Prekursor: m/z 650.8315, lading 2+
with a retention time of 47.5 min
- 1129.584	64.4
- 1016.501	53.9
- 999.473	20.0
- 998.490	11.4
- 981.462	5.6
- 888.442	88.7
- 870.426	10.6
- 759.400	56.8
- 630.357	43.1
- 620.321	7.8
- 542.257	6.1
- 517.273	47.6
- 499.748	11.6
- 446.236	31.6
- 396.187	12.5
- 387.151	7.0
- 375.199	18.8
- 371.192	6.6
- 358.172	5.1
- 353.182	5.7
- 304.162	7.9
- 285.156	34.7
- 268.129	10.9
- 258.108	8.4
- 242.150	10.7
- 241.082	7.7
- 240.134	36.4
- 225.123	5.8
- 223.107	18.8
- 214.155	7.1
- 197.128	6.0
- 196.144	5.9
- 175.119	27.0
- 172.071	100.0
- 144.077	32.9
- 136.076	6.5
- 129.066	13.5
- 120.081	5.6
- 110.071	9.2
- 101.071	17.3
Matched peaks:
175.119  y_1 +R
304.162  y_2 +E
375.199  y_3 +A
446.236  y_4 +A
517.273  y_5 +A
630.357  y_6 +L
759.400  y_7 +E
888.442  y_8 +E
1016.501  y_9 +Q
1129.584  y_10 +L
172.071  b_1 +[+43.0058]-Q
285.156  b_2 +L
542.257  b_4 +QE
358.172  y_3-NH3
870.426  y_8-H2O
998.490  y_9-H2O
999.473  y_9-NH3
499.748  y_9-H2O^2
268.129  b_2-NH3
396.187  b_3-NH3
144.077  a_1
214.155  internal LQ-CO
242.150  internal LQ
258.108  internal QE
353.182  internal LQE-H2O
371.192  internal LQE
387.151  internal QEE
101.071  Q immonium
Candidate sequences: {"[+43.0058]-QLQEELAAAER": "high"}
Modified residues: carbamylation on the N-terminus | Calculated monoisotopic mass: 1299.6419 Da | Mass error: +5.0 ppm | Matched intensity: 85% | Bond coverage: 10 of 10 | From protein: Myosin-9 (MYH9, P35579) | Protein positions: 1684-1694 | Residues the ladder does not order: none

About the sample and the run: Origin (species): Homo sapiens. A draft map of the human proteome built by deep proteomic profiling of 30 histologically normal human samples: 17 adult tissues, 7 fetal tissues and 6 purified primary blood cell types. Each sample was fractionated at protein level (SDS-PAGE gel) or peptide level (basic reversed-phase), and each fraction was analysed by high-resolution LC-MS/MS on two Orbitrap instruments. The spectra were recorded with HCD fragmentation.